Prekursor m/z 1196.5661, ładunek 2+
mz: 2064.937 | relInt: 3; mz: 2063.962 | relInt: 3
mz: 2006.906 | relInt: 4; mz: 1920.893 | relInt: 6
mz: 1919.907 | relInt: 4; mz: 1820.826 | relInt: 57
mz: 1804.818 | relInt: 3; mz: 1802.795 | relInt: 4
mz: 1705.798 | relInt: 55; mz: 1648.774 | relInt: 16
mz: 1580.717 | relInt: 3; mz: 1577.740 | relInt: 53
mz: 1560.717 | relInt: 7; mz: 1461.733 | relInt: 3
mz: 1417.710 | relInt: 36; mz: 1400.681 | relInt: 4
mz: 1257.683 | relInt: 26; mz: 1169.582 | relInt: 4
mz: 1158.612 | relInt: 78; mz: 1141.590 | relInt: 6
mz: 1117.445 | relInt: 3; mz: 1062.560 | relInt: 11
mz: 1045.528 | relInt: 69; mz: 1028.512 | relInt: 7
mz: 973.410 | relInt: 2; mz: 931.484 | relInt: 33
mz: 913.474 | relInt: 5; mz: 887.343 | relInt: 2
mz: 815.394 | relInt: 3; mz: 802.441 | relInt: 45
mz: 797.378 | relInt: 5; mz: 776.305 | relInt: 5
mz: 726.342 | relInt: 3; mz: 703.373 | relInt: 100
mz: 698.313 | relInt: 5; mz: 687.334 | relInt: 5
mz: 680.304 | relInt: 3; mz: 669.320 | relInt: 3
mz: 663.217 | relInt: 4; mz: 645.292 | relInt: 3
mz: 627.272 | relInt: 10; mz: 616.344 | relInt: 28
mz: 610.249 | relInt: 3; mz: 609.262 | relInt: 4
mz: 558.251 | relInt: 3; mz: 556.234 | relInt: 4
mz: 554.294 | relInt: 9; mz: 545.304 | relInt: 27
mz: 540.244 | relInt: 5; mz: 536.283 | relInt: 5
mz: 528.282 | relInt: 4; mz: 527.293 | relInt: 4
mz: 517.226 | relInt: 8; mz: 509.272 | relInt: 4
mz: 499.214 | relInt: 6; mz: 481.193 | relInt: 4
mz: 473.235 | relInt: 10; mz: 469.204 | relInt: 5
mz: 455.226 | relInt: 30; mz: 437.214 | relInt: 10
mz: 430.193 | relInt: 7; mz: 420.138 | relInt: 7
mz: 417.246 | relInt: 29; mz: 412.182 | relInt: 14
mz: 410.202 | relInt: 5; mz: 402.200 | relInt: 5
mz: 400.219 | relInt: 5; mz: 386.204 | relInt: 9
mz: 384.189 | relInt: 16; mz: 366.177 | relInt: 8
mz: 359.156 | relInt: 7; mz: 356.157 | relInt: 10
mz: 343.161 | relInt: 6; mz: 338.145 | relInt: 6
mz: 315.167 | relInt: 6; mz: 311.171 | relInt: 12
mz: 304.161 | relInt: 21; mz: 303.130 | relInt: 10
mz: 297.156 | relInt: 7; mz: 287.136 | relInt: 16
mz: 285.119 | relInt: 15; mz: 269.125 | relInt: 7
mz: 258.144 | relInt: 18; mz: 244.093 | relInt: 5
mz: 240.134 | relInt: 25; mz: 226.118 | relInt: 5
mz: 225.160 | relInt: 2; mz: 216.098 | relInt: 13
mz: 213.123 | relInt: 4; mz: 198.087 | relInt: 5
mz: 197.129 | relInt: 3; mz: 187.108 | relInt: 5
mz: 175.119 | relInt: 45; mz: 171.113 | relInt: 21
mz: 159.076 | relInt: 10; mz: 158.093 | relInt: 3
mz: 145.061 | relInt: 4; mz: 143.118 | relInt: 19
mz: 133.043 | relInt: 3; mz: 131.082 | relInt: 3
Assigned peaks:
y1 175.119
y2 304.161
y3 417.246
y4 545.304
y5 616.344
y6 703.373
y7 802.441
y8 931.484
y9 1045.528
y10 1158.612
y11 1257.683
y12 1417.710
y13 1577.740
y14 1648.774
y15 1705.798
y16 1820.826
y17 1919.907
y19 2063.962
b2 171.113
b3 258.144
b5 386.204
b6 473.235
b8 687.334
b10 815.394
y1-NH3 158.093
y2-NH3 287.136
y3-NH3 400.219
y4-H2O 527.293
y4-NH3 528.282
y8-H2O 913.474
y10-NH3 1141.590
y12-NH3 1400.681
y13-NH3 1560.717
b3-H2O 240.134
b4-H2O 311.171
b6-H2O 455.226
b7-H2O 554.294
b8-H2O 669.320
b9-H2O 726.342
b10-H2O 797.378
b12-H2O 1117.445
a2 143.118
int. SA-CO 131.082
int. GS 145.061
int. SA 159.076
int. VS 187.108
int. SAG-H2O 198.087
int. SAG 216.098
int. NE 244.093
int. SAGS 303.130
int. VSAG 315.167
int. NEV 343.161
int. GSVD 359.156
int. C[Carbamidomethyl]C[Carbamidomethyl]V 420.138
int. NEVS 430.193
immonium C(cam) 133.043
Shortlist: {"AVSAGSVDGAC[Carbamidomethyl]C[Carbamidomethyl]VLNEVSAQLER": 0.99}
Elemental formula: C96H162N30O37S2; Calculated mass: 2391.1159 Da; Bond coverage: 21 of 22; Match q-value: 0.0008; Precursor neutral mass: 2391.118 Da; Residues whose order the peaks leave open: A1-V2

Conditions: Species in the dataset: Spodoptera frugiperda and Trichoplusia ni. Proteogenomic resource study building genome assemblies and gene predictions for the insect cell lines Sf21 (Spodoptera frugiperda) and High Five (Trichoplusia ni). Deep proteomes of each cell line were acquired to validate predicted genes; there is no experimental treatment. The sample: strain: Sf21; material: cells; extract: tryptic peptides, high pH reversed-phase prefractionated; method: MaxQuant Andromeda peak list, HCD FTMS. Protease: trypsin. Charge deconvolution was applied to those fragments whose charge was readable.